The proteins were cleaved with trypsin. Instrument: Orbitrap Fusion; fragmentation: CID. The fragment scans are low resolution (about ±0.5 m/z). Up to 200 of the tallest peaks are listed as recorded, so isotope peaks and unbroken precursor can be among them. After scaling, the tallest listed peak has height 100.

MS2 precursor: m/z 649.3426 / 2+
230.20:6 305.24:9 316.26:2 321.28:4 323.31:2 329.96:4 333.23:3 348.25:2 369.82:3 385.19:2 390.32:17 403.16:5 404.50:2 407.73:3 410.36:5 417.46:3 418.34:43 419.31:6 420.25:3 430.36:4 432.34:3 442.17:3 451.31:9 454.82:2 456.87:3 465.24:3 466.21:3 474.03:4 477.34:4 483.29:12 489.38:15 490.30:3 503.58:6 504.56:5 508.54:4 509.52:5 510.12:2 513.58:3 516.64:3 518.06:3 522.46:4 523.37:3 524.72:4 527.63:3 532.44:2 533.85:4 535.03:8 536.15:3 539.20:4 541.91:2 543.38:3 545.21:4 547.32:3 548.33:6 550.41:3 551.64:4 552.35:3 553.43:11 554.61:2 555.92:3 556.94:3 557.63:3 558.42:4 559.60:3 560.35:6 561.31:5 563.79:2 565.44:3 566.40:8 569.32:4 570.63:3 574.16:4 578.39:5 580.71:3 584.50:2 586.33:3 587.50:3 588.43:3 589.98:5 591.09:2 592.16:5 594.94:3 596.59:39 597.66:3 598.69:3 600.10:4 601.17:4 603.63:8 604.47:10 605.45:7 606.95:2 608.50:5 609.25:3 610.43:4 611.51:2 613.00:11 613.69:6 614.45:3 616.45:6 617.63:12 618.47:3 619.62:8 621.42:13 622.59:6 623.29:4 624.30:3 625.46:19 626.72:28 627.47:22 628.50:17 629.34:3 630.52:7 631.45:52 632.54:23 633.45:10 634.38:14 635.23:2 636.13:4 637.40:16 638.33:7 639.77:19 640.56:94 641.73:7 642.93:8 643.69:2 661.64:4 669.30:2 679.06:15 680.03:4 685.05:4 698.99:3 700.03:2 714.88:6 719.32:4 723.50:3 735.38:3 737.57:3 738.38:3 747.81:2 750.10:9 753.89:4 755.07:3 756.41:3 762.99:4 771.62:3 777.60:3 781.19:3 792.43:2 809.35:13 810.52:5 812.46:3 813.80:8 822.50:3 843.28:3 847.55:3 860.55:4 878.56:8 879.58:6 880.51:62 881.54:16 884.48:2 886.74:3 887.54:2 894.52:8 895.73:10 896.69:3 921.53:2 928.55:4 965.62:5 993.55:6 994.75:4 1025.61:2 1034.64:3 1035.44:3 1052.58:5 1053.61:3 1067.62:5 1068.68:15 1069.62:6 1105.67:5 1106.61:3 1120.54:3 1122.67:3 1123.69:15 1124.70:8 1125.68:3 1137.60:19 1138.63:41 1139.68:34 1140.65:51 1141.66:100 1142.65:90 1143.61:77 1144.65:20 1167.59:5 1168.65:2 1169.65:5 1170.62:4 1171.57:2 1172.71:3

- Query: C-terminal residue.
  Arginine (R).

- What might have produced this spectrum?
  (+304.21)-IAC(+57.02)TQSSAR
P(correct): 99%

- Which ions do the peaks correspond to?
    333.23 y3
  390.32 a1
  418.34 b1
  419.31 b1 M+1
  489.38 b2
  490.30 b2 M+1
  621.42 a3
  631.45 b3-H2O
  632.54 b3-H2O M+1
  640.56 prec-H2O(2+)
  809.35 y7
  810.52 y7 M+1
  878.56 b5
  880.51 y8
  881.54 y8 M+1
  965.62 b6
  1052.58 b7
  1053.61 b7 M+1
  1123.69 b8
  1124.70 b8 M+1

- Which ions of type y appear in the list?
  y3, y7 and y8.

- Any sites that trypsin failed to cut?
  None present.

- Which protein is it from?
  Inhibitor of nuclear factor kappa-B kinase subunit alpha (CHUK, O15111), residues 656 to 664.